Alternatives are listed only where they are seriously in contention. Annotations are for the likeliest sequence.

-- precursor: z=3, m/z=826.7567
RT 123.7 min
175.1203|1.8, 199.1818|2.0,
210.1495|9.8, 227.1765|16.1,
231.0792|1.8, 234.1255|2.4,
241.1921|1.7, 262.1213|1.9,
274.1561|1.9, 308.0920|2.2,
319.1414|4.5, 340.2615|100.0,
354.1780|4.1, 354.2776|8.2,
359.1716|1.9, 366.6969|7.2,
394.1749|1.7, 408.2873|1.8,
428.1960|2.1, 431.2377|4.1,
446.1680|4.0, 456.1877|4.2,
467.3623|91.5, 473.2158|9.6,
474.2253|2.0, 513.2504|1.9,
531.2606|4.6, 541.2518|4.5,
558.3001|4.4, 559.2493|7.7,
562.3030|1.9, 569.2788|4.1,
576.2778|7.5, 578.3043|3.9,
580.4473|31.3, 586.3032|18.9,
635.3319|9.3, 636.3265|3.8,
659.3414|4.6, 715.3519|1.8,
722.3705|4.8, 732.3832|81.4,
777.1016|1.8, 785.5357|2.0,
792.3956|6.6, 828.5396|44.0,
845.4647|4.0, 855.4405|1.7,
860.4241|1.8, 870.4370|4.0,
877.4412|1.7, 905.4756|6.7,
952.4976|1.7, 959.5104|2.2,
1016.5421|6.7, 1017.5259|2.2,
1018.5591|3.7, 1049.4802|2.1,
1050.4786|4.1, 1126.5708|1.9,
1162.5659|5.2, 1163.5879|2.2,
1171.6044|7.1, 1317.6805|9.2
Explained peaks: 175.1203 y1+, 431.2377 y5+, 578.3043 y6+, 635.3319 y7+, 732.3832 y8+, 366.6969 y8++, 845.4647 y9+, 959.5104 y10+, 1016.5421 y11+, 1163.5879 y12+, 1317.6805 y14+, 659.3414 y14++, 576.2778 b6+, 715.3519 y8-NH3+, 446.1680 b5-NH3+, 559.2493 b6-NH3+, 262.1213 internal GFG, 319.1414 internal FGN, 359.1716 internal PGFG, 473.2158 internal PGFGN, 586.3032 internal PGFGNL
Match: SGFGNLPGFGNLPGFGNLPGFGGAAR
Probability correct: 90%
Chemical formula: C114H164N32O31 | Intensity explained: 32% | Backbone bonds with an ion: 11 of 25 | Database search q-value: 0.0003 | Measured neutral mass: 2477.248 Da | Stretches of unproven order: S1-L6, P7-L12, P13-G14, G22-A25

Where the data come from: The study covers Ixodes scapularis and Oryctolagus cuniculus. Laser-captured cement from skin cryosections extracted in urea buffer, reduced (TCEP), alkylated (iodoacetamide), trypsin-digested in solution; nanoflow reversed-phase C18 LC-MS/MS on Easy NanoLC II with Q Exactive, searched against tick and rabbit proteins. Conditions of this sample: extract: urea protein extract, trypsin digest. Proteolytic enzyme: trypsin. These spectra were measured on Q Exactive HF.